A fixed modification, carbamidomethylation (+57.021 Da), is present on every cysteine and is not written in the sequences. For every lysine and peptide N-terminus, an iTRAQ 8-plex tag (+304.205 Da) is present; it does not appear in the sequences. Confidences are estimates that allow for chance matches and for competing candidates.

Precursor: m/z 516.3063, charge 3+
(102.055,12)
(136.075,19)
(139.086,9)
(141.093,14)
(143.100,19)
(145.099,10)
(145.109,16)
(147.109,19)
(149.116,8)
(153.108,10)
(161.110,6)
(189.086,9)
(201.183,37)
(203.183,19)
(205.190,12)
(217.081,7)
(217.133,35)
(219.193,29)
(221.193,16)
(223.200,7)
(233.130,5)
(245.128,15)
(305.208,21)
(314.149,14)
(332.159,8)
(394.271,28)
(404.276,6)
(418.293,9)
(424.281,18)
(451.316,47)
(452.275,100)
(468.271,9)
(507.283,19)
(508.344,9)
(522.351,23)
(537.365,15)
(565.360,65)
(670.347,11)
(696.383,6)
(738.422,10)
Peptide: FIPFSEAK, probability 99%
Mods: only the fixed ones; Theoretical neutral mass: 1545.9016 Da; Error: -2.9 ppm; Share of listed intensity explained: 44%; Protein: Branched-chain-amino-acid aminotransferase (ilvE, B0JQ09); Protein positions: 18-25; Taxon: Microcystis aeruginosa; Precursor neutral mass: 1545.897 Da
Interpreted peaks: 102.055 imm E | 305.208 intact tag | 314.149 internal PFS-H2O | 332.159 internal PFS | 424.281 a1 | 451.316 y1 | 452.275 b1 | 522.351 y2 | 537.365 a2 | 565.360 b2 | 738.422 y4

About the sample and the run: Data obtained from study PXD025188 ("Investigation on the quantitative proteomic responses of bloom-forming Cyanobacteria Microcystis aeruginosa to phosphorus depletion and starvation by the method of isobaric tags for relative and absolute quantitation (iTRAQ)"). Material from Microcystis aeruginosa was analysed. Cells ground in liquid nitrogen, TCA/acetone precipitation, SDT lysis, FASP trypsin digestion, 8-plex iTRAQ labelling, pooled, SCX fractionation into 15 fractions, C18 nanoLC-MS/MS (60 min) on Q Exactive, positive mode, top-10 HCD. Sample conditions: strain: FACHB-905; material: cells; medium: BG-11 with varied phosphorus; time: 7 days; mixed conditions: phosphorus 5.4 mg/L (2 replicates), 0.054 mg/L (3 replicates), 0 mg/L (3 replicates); fraction: SCX fraction 7. Peptides were produced with trypsin as the protease. Spectra were recorded on Q Exactive HF using HCD fragmentation.